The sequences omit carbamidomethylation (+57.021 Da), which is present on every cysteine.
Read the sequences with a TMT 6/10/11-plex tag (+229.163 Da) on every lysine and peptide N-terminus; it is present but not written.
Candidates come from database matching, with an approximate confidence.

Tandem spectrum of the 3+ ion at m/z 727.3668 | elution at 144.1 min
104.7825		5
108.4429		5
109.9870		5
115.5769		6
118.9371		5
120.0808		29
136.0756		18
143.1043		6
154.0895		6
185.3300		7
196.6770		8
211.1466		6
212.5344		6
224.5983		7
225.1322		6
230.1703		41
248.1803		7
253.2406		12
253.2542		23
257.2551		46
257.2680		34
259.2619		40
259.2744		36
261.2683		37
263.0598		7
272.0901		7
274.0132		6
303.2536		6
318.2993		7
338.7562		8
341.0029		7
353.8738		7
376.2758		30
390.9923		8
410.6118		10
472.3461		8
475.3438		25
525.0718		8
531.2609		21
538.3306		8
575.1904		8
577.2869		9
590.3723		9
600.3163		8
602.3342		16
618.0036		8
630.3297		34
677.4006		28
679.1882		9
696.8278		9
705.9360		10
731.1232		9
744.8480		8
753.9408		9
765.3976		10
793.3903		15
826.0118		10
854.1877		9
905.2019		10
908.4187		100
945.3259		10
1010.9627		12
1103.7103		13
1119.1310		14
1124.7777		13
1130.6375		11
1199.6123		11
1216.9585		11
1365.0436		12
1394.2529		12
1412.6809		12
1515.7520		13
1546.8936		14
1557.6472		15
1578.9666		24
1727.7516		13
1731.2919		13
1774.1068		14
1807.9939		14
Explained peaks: 376.28 (y1); 475.34 (y2); 590.37 (y3); 677.40 (y4); 531.26 (b3); 630.33 (b4); 793.39 (b5); 908.42 (b6); 602.33 (a4); 765.40 (a5); 120.08 (immonium F); 136.08 (immonium Y); 230.17 (tag ion)
Ranking:
1. DGEVYDFSM[+15.9949]TISDVK - high, 99%
Mods: oxidation on M9
Molecular formula: C90[13C]8H152N18[15N]2O33S
Theoretical neutral mass: 2179.0760 Da
Bonds covered: 8 of 14
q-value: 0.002
Observed mass: 2179.079 Da
Residues whose order the peaks leave open: D1-E3, F7-I11

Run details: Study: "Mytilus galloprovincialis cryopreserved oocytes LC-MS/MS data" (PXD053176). The biological material was derived from Mytilus galloprovincialis. Recorded for this sample: material: oocytes; multiplexed conditions: seawater control, DMSO 1.5 M, ethylene glycol 1.5 M, each cryoprotectant with flash freezing or monitored slow freezing; fraction: 4. Enzymatic digestion was performed using trypsin. Note that the instrument was LTQ Orbitrap Elite.